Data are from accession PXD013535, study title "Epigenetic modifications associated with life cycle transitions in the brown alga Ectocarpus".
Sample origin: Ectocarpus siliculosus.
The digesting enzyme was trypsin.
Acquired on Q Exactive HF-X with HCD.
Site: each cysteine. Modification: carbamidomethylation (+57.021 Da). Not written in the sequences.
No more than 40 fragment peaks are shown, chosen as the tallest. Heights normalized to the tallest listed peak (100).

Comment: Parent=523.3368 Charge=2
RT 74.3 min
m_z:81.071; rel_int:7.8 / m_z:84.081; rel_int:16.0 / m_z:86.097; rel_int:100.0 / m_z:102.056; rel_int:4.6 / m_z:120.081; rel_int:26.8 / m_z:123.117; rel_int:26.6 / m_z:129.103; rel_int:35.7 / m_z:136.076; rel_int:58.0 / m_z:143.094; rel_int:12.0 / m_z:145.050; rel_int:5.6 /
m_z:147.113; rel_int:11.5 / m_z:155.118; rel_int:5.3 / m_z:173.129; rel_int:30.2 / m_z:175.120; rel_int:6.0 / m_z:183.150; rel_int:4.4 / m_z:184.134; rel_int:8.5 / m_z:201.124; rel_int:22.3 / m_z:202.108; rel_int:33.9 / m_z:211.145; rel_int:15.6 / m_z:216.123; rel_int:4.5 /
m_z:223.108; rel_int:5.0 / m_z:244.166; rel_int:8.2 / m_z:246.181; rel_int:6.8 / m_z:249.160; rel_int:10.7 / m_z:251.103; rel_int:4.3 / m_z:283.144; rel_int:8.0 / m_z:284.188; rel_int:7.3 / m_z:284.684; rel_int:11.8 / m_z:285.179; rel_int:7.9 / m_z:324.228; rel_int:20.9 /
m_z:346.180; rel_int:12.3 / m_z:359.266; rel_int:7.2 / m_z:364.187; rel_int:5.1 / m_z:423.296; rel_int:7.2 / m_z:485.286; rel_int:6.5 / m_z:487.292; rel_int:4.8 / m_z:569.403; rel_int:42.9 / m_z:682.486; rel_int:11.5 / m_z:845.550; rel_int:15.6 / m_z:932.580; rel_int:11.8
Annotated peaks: 84.081 imm. K-NH3, 86.097 imm. L/I, 129.103 y1-H2O, 136.076 imm. Y, 147.113 y1, 173.129 a2, 183.150 internal LP-CO, 201.124 b2, 211.145 internal LP, 223.108 internal SY-CO, 246.181 y2, 251.103 internal SY, 324.228 internal LPL, 346.180 b3-H2O, 359.266 y3, 364.187 b3, 423.296 internal PLIV, 487.292 internal YLPL, 569.403 y5, 682.486 y6, 845.550 y7, 932.580 y8
Match: LSYLPLIVK, 0.99
Modifications: none; Molecular formula: C52H88N10O12; Mass error: +0.7 ppm; Precursor neutral mass: 1044.659 Da; Order not fixed by the main ion series: P5-L6